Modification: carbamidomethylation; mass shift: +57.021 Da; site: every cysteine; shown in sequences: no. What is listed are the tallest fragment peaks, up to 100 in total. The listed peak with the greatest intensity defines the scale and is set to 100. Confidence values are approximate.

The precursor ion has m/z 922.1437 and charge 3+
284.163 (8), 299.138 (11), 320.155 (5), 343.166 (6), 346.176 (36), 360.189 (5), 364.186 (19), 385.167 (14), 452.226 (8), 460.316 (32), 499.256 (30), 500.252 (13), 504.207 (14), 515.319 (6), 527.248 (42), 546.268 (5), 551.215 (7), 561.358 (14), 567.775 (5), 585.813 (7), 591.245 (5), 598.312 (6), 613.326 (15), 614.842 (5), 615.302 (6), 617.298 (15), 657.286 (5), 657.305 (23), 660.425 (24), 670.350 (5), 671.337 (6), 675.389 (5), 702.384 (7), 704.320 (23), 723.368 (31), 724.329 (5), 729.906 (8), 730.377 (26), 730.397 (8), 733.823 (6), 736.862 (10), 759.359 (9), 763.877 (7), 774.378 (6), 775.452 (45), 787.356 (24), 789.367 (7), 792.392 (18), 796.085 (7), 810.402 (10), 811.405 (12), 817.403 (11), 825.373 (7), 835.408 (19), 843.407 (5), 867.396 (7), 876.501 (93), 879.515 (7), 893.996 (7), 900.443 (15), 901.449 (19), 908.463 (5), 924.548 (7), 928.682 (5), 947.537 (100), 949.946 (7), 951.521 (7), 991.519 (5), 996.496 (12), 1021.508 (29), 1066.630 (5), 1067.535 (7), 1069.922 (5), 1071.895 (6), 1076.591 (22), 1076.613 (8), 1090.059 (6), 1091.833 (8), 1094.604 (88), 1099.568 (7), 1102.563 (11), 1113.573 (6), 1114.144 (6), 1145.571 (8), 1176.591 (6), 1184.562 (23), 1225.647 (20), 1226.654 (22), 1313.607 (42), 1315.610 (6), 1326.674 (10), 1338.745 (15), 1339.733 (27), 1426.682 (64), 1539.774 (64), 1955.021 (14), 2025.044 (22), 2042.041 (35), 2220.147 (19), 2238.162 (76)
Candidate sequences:
- ISYYPVSPNYEILMFATDVTSIIK, probability 99%
Formula: C130H198N26O38S; Theoretical neutral mass: 2763.4081 Da; Intensity explained: 61%; Measured neutral mass: 2763.409 Da
Peak annotations: 346.176 b3-H2O; 360.189 int YPV; 364.186 b3; 460.316 y4; 499.256 a4; 504.207 int PNYE; 527.248 b4; 561.358 y5; 613.326 y11 2+; 660.425 y6; 723.368 b6; 730.377 int PNYEIL; 775.452 y7; 792.392 b7-H2O; 810.402 b7; 876.501 y8; 947.537 y9; 1076.591 y10-H2O; 1094.604 y10; 1184.562 b10; 1225.647 y11; 1226.654 y11 13C; 1313.607 b11; 1426.682 b12; 1539.774 b13; 1955.021 y17; 2042.041 y18; 2220.147 y20-H2O; 2238.162 y20

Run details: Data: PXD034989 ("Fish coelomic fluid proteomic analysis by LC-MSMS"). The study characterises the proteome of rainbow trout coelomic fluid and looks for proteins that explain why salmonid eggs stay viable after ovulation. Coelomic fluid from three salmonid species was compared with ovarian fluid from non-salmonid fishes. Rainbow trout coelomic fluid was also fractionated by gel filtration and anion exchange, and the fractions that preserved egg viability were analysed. The digest was prepared with trypsin. Which instrument? timsTOF Pro.